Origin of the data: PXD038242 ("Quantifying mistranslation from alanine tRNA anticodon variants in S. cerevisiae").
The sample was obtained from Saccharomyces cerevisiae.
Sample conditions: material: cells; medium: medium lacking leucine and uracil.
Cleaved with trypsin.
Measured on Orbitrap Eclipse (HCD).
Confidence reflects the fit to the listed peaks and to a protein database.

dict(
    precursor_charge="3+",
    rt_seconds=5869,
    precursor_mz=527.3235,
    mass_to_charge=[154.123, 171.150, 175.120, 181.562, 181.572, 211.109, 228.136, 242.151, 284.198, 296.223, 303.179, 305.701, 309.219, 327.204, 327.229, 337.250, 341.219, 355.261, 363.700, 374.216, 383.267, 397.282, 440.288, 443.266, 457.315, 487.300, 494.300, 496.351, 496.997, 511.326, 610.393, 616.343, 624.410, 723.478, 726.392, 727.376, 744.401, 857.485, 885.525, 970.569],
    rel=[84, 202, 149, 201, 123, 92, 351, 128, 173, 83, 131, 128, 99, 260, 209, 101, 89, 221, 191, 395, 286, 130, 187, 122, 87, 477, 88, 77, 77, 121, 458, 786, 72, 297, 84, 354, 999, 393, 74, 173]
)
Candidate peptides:
* VQVLK(ac)ILQELAQR (99%)
Modifications: acetylation on K5
Formula: C71H126N20O20
Theoretical neutral mass: 1578.9457 Da
Precursor error: +1.9 ppm
Share of listed intensity explained: 80%
Bonds covered: 12 of 12
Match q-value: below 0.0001
Source protein: Poly(A) polymerase (PAP1, P29468)
Location: 49-61
Organism: Saccharomyces cerevisiae
Neutral mass: 1578.949 Da
Interpreted peaks: 175.120: y1, 211.109: b2-NH3, 228.136: b2, 242.151: internal LQ, 284.198: internal LK(ac), 303.179: y2, 305.701: b5^2, 327.204: b3, 341.219: internal QVL, 363.700: y6-H2O^2, 374.216: y3, 383.267: internal VLK(ac), 397.282: internal LK(ac)I, 440.288: b4, 487.300: y4, 494.300: y12^3, 496.351: internal VLK(ac)I, 511.326: internal QVLK(ac), 610.393: b5, 616.343: y5, 723.478: b6, 726.392: y6-H2O, 727.376: y6-NH3, 744.401: y6, 857.485: y7, 970.569: y8